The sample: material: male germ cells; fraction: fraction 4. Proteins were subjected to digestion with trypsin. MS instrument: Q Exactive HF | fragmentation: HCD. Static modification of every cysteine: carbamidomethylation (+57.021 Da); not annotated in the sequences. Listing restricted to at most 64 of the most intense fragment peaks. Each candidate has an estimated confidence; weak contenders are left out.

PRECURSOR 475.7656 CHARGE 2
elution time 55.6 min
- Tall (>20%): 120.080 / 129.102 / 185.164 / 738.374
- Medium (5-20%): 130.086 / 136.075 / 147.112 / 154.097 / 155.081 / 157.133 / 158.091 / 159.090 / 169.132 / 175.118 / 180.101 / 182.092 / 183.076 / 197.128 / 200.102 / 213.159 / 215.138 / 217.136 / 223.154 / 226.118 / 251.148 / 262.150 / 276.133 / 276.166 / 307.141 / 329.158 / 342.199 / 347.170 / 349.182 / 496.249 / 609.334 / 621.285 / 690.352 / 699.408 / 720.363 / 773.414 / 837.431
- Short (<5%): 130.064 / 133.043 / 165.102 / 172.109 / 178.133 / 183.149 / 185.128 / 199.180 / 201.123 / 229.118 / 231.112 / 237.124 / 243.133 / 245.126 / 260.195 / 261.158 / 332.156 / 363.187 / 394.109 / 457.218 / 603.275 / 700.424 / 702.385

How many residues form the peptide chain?
Peptide length = 8 residues.

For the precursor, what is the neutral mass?
949.517 Da, obtained as 2 × (m/z − 1.00728).

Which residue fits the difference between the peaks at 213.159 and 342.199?
Gap 129.040: glutamate (E), residue mass 129.043.

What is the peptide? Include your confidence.
LVELFSSR - 99%

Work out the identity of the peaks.
immonium F at 120.08; y1-NH3 at 158.09; y1 at 175.12; a2 at 185.16; int. VE-CO at 201.12; b2 at 213.16; int. EL-CO at 215.14; int. VE at 229.12; int. EL at 243.13; y2-NH3 at 245.13; int. LF at 261.16; y2 at 262.15; y3-NH3 at 332.16; b3 at 342.20; y3 at 349.18; y4 at 496.25; y5 at 609.33; y6-H2O at 720.36; y6 at 738.37

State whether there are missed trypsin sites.
No missed sites.

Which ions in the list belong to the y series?
y1, y2, y3, y4, y5 and y6.

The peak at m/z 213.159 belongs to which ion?
m/z 213.159 is identified as b2, representing the first 2 residues (LV), charge 1+.